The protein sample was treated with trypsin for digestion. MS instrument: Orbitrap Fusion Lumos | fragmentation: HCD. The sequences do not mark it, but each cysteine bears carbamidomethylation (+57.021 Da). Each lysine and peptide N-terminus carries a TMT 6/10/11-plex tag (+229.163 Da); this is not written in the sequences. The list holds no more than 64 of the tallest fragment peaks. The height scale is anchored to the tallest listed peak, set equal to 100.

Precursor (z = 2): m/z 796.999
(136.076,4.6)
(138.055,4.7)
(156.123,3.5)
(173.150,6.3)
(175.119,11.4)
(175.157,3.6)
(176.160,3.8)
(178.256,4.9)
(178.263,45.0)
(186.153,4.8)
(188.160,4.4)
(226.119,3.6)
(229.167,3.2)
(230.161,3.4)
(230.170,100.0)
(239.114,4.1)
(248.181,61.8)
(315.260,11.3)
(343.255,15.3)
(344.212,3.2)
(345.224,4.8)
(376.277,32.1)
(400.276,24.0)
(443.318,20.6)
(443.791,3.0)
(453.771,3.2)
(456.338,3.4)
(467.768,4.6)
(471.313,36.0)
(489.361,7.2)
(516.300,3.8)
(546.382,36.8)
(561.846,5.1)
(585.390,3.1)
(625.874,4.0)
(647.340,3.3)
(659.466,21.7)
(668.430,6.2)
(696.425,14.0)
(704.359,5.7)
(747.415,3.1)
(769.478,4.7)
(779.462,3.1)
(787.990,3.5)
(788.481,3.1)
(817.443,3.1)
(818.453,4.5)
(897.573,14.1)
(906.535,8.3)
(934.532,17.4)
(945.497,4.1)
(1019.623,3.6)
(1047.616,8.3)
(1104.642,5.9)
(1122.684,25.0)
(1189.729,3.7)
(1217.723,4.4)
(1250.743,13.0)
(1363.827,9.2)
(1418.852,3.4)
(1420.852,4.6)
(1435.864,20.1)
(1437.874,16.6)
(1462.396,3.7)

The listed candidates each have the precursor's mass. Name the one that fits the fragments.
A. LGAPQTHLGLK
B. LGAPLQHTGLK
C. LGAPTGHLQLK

Answer A: LGAPQTHLGLK.

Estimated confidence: firm, 99%
Fragment matches:
230.17,cleaved tag
546.38,y3
471.31,b3
376.28,y1
1122.68,y8
400.28,b2
659.47,y4
443.32,a3
934.53,b7
343.26,b1
897.57,y6
696.43,b5
1250.74,y10
315.26,a1
906.54,a7
1047.62,b8
489.36,y2
668.43,a5
1104.64,b9
561.85,y8(2+)
467.77,b7(2+)
1217.72,b10
239.11,internal-TH
625.87,y10(2+)
1189.73,a10
1019.62,a8
226.12,internal-PQ
787.99,parent-H2O(2+)
788.48,parent-NH3(2+)
779.46,b6-H2O